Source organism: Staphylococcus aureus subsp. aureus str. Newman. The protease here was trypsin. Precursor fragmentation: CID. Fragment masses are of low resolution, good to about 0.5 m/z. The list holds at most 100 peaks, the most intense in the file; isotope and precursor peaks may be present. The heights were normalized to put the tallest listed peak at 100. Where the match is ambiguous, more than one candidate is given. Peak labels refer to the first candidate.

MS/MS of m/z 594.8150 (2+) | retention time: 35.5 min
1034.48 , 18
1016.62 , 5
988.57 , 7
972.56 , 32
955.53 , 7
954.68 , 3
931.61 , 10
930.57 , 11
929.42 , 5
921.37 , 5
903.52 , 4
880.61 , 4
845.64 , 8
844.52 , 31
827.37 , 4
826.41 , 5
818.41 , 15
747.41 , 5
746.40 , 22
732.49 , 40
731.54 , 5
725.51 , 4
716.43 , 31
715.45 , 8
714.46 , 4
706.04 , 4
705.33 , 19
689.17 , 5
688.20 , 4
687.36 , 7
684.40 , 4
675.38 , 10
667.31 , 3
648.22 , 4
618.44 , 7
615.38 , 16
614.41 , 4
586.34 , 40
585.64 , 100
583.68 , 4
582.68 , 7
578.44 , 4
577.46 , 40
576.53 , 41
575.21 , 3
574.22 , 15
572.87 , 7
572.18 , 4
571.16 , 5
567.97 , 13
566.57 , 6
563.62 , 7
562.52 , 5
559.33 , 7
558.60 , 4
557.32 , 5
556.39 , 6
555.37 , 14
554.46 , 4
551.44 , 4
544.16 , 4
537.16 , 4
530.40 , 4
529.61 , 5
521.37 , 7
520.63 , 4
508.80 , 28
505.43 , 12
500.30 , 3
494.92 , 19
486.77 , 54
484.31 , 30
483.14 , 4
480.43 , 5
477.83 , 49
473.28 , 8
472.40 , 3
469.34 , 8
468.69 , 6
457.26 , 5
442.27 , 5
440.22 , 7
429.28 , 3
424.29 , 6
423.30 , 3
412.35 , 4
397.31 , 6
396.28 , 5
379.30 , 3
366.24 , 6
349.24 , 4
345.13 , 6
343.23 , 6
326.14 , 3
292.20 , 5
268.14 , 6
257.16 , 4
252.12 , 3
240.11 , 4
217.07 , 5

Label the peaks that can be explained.
ion	m/z
y2	292.20
b4-H2O	326.14
b5-NH3	440.22
b5	457.26
y4	505.43
y9++ or b10-H2O++	508.80
b6	571.16
prec-H2O++	585.64
y5	618.44
b7-NH3	667.31
b7	684.40
y6-NH3	715.45
y6	732.49
b10	1034.48

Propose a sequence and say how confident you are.
#1 GDGNINLNVHK[Label:13C(6)15N(2)]	99%

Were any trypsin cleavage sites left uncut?
It has none.